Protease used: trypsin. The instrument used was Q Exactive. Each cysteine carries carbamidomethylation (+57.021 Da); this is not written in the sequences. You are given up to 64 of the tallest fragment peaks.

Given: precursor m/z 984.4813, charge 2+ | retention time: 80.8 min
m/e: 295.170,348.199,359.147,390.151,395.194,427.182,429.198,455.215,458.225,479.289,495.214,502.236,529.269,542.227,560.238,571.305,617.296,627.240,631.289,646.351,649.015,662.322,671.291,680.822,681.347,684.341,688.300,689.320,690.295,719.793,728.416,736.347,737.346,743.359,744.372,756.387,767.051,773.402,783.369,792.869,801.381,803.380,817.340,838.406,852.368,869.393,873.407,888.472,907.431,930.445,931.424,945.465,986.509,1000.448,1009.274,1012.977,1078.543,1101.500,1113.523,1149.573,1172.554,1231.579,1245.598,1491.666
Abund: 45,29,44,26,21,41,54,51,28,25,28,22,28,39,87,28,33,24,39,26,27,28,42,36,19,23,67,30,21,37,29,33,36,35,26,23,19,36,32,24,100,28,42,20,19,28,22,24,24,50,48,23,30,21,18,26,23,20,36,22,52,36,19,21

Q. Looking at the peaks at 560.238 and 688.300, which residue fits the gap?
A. Measured gap 128.062 versus residue mass 128.059: a match to glutamine (Q).

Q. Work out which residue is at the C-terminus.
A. Leucine or isoleucine, written L/I.

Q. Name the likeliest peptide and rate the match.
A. ADLEMQIESLTEELAYL
Reliability: 99%
Lower-ranked matches: n/a

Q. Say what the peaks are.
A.
| m/z | ion |
|---|---|
| 295.170 | y2 |
| 429.198 | b4 |
| 458.225 | internal-QIES |
| 479.289 | y4 |
| 502.236 | internal-LEMQ |
| 542.227 | b5-H2O |
| 560.238 | b5 |
| 688.300 | b6 |
| 783.369 | b7-H2O |
| 801.381 | b7 |
| 838.406 | y7 |
| 1000.448 | b9-NH3 |
| 1113.523 | b10-NH3 |
| 1149.573 | y10-H2O |
| 1231.579 | b11 |

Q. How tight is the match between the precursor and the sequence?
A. The mass error is +1.8 ppm, as the calculated m/z is 984.4795.

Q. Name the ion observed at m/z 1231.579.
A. The identity of the m/z 1231.579 peak is b11: the first 11 residues (ADLEMQIESLT), charge 1+.

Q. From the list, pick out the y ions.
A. y2, y4 and y7.